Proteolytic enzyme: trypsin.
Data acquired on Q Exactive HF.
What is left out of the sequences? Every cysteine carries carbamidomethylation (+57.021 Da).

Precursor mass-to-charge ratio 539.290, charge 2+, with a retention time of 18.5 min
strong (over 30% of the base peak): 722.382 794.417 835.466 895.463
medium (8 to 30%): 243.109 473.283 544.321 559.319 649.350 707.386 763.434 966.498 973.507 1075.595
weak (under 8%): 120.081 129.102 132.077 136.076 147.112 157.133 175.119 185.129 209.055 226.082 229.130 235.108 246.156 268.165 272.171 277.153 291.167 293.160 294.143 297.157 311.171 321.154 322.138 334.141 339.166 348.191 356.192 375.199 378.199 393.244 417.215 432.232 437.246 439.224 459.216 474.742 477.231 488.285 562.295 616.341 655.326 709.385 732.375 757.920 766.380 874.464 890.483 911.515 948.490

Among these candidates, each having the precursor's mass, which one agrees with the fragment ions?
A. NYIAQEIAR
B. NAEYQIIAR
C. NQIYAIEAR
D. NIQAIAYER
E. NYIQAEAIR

Best fit: C
The b and y ion matches total 4 for A, 3 for B, 9 for C, 3 for D and 3 for E.

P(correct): 99%
What each peak is: 175.119 y1 | 246.156 y2 | 375.199 y3 | 488.285 y4 | 559.319 y5 | 722.382 y6 | 835.466 y7 | 243.109 b2 | 356.192 b3 | 229.130 y2-NH3 | 226.082 b2-NH3 | 339.166 b3-NH3 | 157.133 int(AI-CO) | 185.129 int(AI) | 235.108 int(YA) | 277.153 int(IY) | 348.191 int(IYA) | 477.231 int(YAIE) | 136.076 imm. Y